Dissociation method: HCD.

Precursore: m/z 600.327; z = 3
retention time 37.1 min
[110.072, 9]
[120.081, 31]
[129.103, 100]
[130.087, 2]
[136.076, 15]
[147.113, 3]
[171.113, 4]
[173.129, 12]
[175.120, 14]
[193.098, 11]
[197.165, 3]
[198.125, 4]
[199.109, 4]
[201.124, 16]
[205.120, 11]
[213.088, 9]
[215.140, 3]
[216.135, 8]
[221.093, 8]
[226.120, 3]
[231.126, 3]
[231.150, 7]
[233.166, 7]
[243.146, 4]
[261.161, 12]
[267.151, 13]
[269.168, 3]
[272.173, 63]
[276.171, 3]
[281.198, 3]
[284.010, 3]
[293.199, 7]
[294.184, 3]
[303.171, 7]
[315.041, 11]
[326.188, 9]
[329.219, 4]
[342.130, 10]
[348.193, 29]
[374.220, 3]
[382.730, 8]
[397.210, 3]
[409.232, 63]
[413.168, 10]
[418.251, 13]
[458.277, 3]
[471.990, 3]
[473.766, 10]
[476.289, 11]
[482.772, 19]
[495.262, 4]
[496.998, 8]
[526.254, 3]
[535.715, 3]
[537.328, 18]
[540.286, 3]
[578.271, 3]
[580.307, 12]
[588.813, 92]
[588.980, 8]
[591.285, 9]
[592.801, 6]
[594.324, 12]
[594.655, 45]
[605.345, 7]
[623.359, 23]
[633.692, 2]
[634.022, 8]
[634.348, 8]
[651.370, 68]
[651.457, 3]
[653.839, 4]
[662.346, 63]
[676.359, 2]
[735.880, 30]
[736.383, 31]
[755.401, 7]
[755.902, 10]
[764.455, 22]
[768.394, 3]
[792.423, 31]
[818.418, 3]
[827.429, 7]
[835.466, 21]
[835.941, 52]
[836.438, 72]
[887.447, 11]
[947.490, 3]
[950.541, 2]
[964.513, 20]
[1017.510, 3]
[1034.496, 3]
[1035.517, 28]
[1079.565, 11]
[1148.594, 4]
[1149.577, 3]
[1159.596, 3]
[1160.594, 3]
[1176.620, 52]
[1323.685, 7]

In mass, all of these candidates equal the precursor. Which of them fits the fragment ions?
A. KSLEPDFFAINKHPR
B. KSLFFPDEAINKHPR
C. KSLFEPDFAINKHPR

B (KSLFFPDEAINKHPR).

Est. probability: 99%
Ion assignments: y10²⁺ 588.813, y14²⁺+i 836.438, y5 651.370, y2 272.173, y11²⁺ 662.346, y3 409.232, y14²⁺ 835.941, y10 1176.620, p-NH3³⁺ 594.655, y12²⁺+i 736.383, y13²⁺ 792.423, imm(F) 120.081, y12²⁺ 735.880, internal SLF 348.193, b9 1035.517, b5 623.359, y6 764.455, y8²⁺ 482.772, y4 537.328, internal SL 201.124, y1 175.120, y7²⁺ 418.251, internal SL-CO 173.129, p-H2O³⁺ 594.324, internal LF 261.161, y3²⁺ 205.120, y9 1079.565, b4 476.289, y8-H2O²⁺ 473.766, internal PDEA 413.168, b13-H2O²⁺+i 755.902, internal PDE 342.130, y5²⁺ 326.188, internal PD 213.088, imm(H) 110.072, y6²⁺ 382.730, b2 216.135, y5-NH3 634.348, internal LF-CO 233.166, y14-NH3²⁺ 827.429, b13-H2O²⁺ 755.401, b5-H2O 605.345, y11 1323.685, b2-H2O 198.125, b2-NH3 199.109, internal SLFF 495.262, y11-NH3²⁺ 653.839, internal NK 243.146, b3 329.219, b10 1148.594, b4-H2O 458.277, y10-NH3+i 1160.594, y10-NH3 1159.596, b9-H2O 1017.510, internal PDEAI 526.254, y9²⁺ 540.286, y4²⁺ 269.168, b7-NH3 818.418, y6-NH3²⁺ 374.220